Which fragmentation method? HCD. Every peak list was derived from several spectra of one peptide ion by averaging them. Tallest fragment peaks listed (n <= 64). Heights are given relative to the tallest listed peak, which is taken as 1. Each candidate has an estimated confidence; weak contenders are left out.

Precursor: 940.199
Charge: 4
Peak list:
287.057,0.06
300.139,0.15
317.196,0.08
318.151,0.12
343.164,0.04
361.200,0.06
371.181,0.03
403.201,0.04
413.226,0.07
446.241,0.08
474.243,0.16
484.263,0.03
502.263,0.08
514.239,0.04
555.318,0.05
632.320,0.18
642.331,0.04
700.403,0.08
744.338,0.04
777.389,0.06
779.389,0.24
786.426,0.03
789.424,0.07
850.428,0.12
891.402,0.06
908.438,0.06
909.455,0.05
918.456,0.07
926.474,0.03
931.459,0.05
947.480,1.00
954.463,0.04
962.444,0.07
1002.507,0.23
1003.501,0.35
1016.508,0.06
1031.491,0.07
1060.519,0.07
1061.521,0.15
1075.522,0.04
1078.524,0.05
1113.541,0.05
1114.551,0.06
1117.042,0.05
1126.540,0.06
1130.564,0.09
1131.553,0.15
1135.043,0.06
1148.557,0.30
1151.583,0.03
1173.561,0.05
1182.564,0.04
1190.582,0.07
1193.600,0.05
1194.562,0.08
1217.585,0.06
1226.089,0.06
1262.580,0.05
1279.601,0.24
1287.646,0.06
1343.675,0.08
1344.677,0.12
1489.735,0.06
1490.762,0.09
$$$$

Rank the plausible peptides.
VMSIASAEQNYLAFNTGNKDNPLMSNPAFWEAAR
Posterior probability: 99%
Other possibilities: -

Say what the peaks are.
y3 +AAR = 317.196 | y4 +E = 446.241 | y5 +W = 632.320 | y6 +F = 779.389 | y7 +A = 850.428 | y8 +P = 947.480 | y8^2 = 474.243 | y9 +N = 1061.521 | y10 +S = 1148.557 | y11 +M = 1279.601 | y13 +PL = 1489.735 | y20^2 = 1117.042 | y21^2 +F = 1190.582 | y22^2 +A = 1226.089 | b3 +VMS = 318.151 | b10 = 1031.491 | b11 +Y = 1194.562 | b21^2 = 1135.043 | y11-17 = 1262.580 | y22-17^2 = 1217.585 | b3-18 = 300.139 | b4-18 = 413.226 | b5-18 = 484.263 | b7-18 = 642.331 | b21-17^2 = 1126.540 | a10 = 1003.501 | internal MSIA = 403.201 | y13 isotope = 1490.762

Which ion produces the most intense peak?
The ion y8 accounts for m/z 947.480: the last 8 residues (PAFWEAAR), charge 1+.

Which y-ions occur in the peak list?
y3, y4, y5, y6, y7, y8, y9, y10, y11, y13, y20, y21 and y22.